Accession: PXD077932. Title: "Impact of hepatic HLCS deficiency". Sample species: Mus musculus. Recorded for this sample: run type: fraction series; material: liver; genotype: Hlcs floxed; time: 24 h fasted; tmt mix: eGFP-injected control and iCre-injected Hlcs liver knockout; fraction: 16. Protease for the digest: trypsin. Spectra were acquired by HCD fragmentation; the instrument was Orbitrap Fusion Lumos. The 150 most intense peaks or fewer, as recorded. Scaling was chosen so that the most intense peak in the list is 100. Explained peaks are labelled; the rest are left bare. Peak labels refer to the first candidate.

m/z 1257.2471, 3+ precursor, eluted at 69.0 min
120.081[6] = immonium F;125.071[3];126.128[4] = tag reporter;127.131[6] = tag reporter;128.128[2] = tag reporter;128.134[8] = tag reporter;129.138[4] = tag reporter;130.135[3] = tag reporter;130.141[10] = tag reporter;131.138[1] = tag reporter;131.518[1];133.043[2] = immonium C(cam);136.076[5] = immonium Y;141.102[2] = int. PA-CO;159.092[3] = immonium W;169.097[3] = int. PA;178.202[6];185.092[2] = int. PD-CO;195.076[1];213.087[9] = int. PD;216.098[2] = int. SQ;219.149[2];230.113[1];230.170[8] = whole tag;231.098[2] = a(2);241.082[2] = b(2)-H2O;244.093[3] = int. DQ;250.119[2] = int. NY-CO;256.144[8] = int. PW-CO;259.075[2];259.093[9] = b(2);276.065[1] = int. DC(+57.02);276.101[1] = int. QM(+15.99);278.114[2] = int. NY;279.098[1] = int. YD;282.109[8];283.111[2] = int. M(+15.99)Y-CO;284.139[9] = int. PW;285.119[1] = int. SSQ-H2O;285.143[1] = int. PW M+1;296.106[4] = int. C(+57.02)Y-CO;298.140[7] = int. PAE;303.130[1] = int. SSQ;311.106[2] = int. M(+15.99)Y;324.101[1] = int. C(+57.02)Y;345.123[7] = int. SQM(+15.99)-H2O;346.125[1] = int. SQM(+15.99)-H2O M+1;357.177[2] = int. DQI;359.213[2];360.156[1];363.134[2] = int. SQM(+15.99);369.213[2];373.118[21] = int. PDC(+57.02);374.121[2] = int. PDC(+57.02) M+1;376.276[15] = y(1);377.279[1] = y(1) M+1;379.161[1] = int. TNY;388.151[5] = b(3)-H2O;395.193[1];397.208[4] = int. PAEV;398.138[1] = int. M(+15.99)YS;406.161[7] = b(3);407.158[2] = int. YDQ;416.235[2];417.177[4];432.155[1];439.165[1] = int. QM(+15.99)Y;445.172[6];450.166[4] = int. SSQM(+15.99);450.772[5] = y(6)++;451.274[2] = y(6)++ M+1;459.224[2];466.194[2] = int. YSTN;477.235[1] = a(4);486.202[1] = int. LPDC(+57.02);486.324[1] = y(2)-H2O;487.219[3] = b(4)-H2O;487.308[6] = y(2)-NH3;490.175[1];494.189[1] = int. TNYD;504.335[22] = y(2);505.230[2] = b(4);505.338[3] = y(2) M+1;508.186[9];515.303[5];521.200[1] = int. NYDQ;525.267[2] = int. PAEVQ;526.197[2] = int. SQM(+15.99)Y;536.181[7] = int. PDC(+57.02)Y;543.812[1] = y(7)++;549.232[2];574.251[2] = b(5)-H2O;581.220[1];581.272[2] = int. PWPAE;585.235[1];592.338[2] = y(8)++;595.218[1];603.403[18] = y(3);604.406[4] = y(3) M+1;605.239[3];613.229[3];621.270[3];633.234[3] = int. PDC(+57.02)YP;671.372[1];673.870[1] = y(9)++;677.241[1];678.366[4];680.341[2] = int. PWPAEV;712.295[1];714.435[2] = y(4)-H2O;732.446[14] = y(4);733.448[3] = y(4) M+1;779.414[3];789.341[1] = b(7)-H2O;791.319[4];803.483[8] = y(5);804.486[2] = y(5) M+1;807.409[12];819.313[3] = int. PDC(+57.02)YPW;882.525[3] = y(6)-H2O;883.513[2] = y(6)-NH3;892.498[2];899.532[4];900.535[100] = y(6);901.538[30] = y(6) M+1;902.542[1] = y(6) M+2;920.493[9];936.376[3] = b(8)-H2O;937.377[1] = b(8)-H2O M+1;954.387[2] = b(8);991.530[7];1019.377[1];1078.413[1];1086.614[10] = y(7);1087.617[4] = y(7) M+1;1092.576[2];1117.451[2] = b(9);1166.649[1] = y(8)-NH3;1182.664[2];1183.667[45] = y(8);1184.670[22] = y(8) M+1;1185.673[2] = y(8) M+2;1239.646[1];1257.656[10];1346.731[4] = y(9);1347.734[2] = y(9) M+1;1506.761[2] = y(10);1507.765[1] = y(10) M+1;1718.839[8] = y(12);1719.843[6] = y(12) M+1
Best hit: EEFVSSQM(+15.99)YSTNYDQILPDC(+57.02)YPWPAEVQK(+229.16) (prob. 99%)
Modifications: oxidation on M8, carbamidomethylation on C20 and a TMT 6/10/11-plex tag on K29 | Chemical formula: C166[13C]4H246N37[15N]O55S2 | Mass error: +0.7 ppm | Intensity explained: 81% | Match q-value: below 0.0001 | Protein: NADP-dependent malic enzyme (Me1, P06801) | Neutral mass: 3768.719 Da | Order not fixed by the main ion series: S5-M8, S10-L17, P18-D19